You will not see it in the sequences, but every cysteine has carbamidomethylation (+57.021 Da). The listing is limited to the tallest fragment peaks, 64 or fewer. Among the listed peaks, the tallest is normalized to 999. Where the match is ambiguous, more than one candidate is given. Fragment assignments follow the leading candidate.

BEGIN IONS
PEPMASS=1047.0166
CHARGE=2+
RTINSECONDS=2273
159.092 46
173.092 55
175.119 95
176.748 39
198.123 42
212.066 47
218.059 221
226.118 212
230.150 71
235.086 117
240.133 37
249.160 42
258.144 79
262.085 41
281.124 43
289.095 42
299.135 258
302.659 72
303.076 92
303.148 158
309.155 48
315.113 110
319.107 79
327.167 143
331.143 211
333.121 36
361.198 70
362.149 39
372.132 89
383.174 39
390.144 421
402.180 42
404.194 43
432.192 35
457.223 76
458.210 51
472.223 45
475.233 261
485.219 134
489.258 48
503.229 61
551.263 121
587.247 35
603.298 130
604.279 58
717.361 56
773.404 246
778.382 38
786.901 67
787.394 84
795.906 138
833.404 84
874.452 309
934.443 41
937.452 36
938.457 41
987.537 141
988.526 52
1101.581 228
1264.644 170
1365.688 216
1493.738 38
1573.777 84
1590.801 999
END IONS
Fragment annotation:
175.119: y1 +R
361.198: y2 +W
489.258: y3 +Q
603.298: y4 +N
773.404: y6 +GL
874.452: y7 +T
987.537: y8 +L
1101.581: y9 +N
1264.644: y10 +Y
1365.688: y11 +T
1493.738: y12 +Q
1590.801: y13 +P
795.906: y13^2
173.092: b2 +AT
333.121: b3 +C
390.144: b4 +G
503.229: b5 +I
1573.777: y13-NH3
786.901: y13-H2O^2
787.394: y13-NH3^2
315.113: b3-H2O
372.132: b4-H2O
485.219: b5-H2O
362.149: a4
475.233: a5
198.123: int. PQ-CO
218.059: int. CG
226.118: int. PQ
262.085: int. TC
309.155: int. PQT-H2O
319.107: int. TCG
327.167: int. PQT
331.143: int. CGI
432.192: int. TCGI
717.361: int. PQTYNL
159.092: immonium W
Match: ATCGIPQTYNLTGLNQWR (near certain)
Mods: only the fixed ones; Formula: C91H141N27O28S; Calculated mass: 2092.0160 Da; Error: +1.3 ppm; Backbone bonds with an ion: 15 of 17; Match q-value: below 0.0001; Protein match: Myoferlin (EmuJ_000825200, A0A068YBK7); Location: 1632-1649; Residues the ladder does not order: A1-T2, G13-L14

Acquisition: The biological source of the sample is Echinococcus multilocularis. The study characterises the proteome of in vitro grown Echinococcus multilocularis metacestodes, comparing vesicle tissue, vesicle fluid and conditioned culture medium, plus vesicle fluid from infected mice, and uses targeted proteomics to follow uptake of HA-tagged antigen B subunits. Conditions of this sample: material: metacestode vesicle tissue; method: nanoLC C18, Q Exactive, data-dependent label-free. Cleavage enzyme: trypsin. Fragmentation by HCD.